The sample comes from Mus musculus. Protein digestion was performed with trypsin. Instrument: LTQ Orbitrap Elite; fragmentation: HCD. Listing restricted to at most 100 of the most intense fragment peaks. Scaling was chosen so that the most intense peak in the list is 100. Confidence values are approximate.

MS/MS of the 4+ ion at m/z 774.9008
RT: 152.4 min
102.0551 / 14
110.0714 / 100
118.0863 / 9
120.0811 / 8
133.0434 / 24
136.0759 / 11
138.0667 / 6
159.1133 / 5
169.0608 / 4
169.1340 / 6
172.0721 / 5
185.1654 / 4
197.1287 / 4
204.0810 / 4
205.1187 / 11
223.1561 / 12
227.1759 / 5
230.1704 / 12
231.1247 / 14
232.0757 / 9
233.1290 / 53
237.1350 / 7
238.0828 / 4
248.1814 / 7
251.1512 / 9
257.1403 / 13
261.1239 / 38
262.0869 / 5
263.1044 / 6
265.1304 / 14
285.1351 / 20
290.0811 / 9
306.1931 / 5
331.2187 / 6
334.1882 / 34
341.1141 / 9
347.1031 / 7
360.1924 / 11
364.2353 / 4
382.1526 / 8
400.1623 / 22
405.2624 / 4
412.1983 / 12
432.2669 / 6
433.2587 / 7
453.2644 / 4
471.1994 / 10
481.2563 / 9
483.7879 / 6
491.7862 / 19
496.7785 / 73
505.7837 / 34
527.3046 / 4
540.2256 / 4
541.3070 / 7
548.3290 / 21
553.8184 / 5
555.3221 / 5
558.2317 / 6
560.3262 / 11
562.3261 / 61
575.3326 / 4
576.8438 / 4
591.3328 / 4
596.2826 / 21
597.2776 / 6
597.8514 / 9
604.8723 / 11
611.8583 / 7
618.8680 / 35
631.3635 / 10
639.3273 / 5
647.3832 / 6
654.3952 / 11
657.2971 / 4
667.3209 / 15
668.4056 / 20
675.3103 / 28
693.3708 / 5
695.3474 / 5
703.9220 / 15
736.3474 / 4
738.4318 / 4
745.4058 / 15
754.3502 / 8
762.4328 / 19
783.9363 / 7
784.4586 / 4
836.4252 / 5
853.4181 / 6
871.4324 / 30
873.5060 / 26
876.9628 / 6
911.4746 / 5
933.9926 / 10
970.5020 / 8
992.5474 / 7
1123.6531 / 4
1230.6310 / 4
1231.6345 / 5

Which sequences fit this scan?
TTQANK[+229.1629]HIIVAC[+57.0215]EGNPYVPVHFDASV
Est. probability: 0.99

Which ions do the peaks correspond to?
m/z 102.0551: imm. E
m/z 110.0714: imm. H
m/z 118.0863: y1
m/z 120.0811: imm. F
m/z 133.0434: imm. C(cam)
m/z 136.0759: imm. Y
m/z 169.1340: internal VP-28
m/z 172.0721: internal GN
m/z 197.1287: internal VP
m/z 204.0810: internal AC[+57.0215]-28
m/z 205.1187: y2
m/z 223.1561: internal HI-28
m/z 227.1759: internal II
m/z 230.1704: whole tag
m/z 232.0757: internal AC[+57.0215]
m/z 233.1290: internal PY-28
m/z 237.1350: internal VH
m/z 251.1512: internal HI
m/z 257.1403: internal HF-28
m/z 261.1239: internal PY
m/z 262.0869: internal C[+57.0215]E-28
m/z 263.1044: internal FD
m/z 285.1351: internal HF
m/z 290.0811: internal C[+57.0215]E
m/z 334.1882: internal PVH
m/z 347.1031: internal C[+57.0215]EG
m/z 360.1924: internal PYV
m/z 364.2353: internal HII
m/z 400.1623: internal HFD
m/z 433.2587: internal VPVH
m/z 471.1994: internal HFDA
m/z 481.2563: internal PVHF
m/z 496.7785: b7-18^2
m/z 505.7837: b7^2
m/z 553.8184: b8-17^2
m/z 562.3261: b8^2
m/z 596.2826: internal PVHFD
m/z 618.8680: b9^2
m/z 657.2971: y6-18
m/z 667.3209: internal PVHFDA
m/z 668.4056: b10^2
m/z 675.3103: y6
m/z 693.3708: internal PYVPVH
m/z 703.9220: b11^2
m/z 783.9363: b12^2
m/z 853.4181: y8-18
m/z 871.4324: y8
m/z 873.5060: b6
m/z 876.9628: b14^2
m/z 933.9926: b15^2
m/z 970.5020: y9
m/z 992.5474: b7-18
m/z 1123.6531: b8

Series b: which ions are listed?
b6, b7, b8, b9, b10, b11, b12, b14 and b15.